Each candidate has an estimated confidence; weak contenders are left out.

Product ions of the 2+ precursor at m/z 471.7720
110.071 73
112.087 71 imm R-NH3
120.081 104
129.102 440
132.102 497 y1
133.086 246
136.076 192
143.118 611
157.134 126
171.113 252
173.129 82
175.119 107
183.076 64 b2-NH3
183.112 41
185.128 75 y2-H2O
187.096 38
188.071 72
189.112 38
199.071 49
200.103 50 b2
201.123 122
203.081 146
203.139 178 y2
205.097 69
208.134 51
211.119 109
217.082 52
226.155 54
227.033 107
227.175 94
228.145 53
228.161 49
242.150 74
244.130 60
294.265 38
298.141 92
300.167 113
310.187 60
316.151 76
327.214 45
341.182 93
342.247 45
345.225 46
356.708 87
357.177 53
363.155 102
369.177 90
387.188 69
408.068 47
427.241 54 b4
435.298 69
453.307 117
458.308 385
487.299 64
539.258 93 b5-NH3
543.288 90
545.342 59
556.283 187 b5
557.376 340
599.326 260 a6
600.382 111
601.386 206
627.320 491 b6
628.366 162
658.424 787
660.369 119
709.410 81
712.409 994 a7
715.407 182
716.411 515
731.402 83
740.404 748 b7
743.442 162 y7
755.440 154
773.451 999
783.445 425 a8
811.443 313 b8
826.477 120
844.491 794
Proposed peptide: AQAREALAL
Confidence in the match: high, 99%
Calculated monoisotopic mass: 941.5294 Da | Mass error: +0.0 ppm | Bonds covered: 6 of 8 | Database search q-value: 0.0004 | Source protein: Rho guanine nucleotide exchange factor 40 (ARHGEF40, Q8TER5)
Probable co-eluting peptide: VADTVARVL [z=2] - b2 171.113, b4 387.188, y4 458.308, y5 557.376, y6 658.424, y7 773.451, y8 844.491

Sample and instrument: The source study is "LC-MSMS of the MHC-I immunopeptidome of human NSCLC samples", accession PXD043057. Biological source: Homo sapiens. Conditions of this sample: material: lung tumor tissue; clinical group: non-small cell lung carcinoma; extract: MHC class I immunoprecipitation (W6/32), eluted peptides. Enzyme field: none; sample not digested. Data were collected on orbitrap.